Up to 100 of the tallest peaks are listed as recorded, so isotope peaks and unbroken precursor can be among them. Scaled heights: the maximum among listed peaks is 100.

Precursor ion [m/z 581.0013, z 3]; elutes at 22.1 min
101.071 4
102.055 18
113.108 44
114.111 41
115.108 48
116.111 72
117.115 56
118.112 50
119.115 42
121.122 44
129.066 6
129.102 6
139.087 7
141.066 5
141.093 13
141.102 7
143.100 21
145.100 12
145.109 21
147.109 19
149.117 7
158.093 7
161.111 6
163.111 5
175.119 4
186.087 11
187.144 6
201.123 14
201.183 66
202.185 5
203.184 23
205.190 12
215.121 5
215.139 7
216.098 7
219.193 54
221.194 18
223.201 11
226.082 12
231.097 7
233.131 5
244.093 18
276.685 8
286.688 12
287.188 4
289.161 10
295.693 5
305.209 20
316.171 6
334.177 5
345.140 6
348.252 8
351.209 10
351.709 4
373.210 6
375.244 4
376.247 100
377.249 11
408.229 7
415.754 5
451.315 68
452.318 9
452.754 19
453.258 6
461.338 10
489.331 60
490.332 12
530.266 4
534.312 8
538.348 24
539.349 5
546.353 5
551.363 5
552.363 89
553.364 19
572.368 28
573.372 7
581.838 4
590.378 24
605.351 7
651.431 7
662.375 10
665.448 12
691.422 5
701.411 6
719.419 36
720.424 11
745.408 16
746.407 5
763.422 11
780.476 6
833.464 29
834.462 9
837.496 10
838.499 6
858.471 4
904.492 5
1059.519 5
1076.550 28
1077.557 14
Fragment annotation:
mz,ion
451.315,y1
552.363,y2
276.685,y2^2
665.448,y3
780.476,y4
837.496,y5
376.247,b1
489.331,b2
590.378,b3
719.419,b4
833.464,b5
904.492,b6
1076.550,b8
572.368,b3-18
701.411,b4-18
1059.519,b8-17
348.252,a1
461.338,a2
691.422,a4
101.071,internal-AG-28
129.066,internal-AG
158.093,internal-NA-28
186.087,internal-NA
187.144,internal-LT-28
215.139,internal-LT
216.098,internal-EN-28
226.082,internal-EN-18
231.097,internal-TE
244.093,internal-EN
345.140,internal-TEN
102.055,imm(E)
305.209,whole tag
113.108,reporter
114.111,reporter
115.108,reporter
116.111,reporter
117.115,reporter
118.112,reporter
119.115,reporter
121.122,reporter
377.249,b1 13C
452.318,y1 13C
490.332,b2 13C
553.364,y2 13C
573.372,b3-18 13C
720.424,b4 13C
834.462,b5 13C
838.499,y5 13C
1077.557,b8 13C
Candidate: [iTRAQ8plex]-ALTENAGDITK[iTRAQ8plex]
P(correct): 99%
Alternatives: none close
Theoretical neutral mass: 1739.9879 Da
Precursor error: -3.3 ppm
Cleavages seen: 10 of 10

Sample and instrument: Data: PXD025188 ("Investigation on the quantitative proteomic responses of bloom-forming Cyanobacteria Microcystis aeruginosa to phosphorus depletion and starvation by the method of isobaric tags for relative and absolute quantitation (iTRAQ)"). Sample from Microcystis aeruginosa. Recorded for this sample: strain: FACHB-905; material: cells; medium: BG-11 with varied phosphorus; time: 7 days; mixed conditions: phosphorus 5.4 mg/L (2 replicates), 0.054 mg/L (3 replicates), 0 mg/L (3 replicates); fraction: SCX fraction 6. Proteolysis was carried out with trypsin. Precursors were fragmented using HCD; instrument: Q Exactive HF.